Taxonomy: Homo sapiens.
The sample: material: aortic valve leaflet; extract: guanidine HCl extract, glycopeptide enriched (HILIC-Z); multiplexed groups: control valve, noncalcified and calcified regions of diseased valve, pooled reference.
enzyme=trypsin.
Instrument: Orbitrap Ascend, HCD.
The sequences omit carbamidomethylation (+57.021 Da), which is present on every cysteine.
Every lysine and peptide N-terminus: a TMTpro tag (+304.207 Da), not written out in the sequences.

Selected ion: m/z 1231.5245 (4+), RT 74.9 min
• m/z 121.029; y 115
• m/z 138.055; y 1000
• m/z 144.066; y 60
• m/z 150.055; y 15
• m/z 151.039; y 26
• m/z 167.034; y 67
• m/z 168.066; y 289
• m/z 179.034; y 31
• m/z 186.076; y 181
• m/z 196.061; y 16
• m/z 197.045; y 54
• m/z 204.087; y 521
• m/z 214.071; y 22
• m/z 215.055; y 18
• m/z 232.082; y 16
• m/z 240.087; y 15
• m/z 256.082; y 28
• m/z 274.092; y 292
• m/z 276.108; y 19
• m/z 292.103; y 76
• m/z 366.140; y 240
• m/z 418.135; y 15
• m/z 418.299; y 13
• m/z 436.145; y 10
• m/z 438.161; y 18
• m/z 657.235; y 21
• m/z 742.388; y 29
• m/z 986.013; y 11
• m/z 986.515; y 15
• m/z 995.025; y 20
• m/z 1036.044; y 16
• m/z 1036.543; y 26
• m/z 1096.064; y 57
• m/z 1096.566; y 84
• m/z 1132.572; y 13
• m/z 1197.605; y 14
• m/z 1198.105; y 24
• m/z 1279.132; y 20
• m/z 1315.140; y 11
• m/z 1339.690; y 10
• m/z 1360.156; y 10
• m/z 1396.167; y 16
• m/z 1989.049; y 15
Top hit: unknown
Precursor neutral mass: 4922.069 Da